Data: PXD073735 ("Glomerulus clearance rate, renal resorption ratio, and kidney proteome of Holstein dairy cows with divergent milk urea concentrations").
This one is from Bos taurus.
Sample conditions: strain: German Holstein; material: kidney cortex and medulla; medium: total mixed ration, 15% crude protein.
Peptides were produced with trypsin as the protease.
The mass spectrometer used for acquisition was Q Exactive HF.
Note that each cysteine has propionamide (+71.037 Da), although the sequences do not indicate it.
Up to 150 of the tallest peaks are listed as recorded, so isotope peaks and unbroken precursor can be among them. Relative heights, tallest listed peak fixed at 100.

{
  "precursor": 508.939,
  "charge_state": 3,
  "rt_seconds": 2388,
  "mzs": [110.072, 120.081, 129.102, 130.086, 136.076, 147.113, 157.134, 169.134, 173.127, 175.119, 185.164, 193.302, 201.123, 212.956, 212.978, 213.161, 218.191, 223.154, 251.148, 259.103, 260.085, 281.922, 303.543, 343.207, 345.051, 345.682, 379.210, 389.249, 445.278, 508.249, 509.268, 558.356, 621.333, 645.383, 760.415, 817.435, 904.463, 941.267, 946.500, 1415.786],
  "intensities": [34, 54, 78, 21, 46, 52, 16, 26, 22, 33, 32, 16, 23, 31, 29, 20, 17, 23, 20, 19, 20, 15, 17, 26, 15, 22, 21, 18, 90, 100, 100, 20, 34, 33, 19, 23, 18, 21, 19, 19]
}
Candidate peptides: {"HIQELSGDSIGQIK": "firm, 99%"}
Mods: none
Chemical formula: C65H109N19O23
Calculated mass: 1523.7944 Da
Backbone bonds with an ion: 9 of 13
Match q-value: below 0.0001
From protein: Uroporphyrinogen III synthase (UROS, A0A3Q1LK40)
Location: 231-244
Neutral mass: 1523.795 Da
Order not fixed by the main ion series: H1-I2, E4-L5, G11-I13
Labelled peaks:
110.072  imm. H
129.102  y1-H2O
130.086  y1-NH3
147.113  y1
173.127  int LS-CO
201.123  int LS
223.154  a2
251.148  b2
260.085  int SGD
345.682  b6-H2O++
379.210  b3
445.278  y4
558.356  y5
621.333  b5
645.383  y6
760.415  y7
817.435  y8
904.463  y9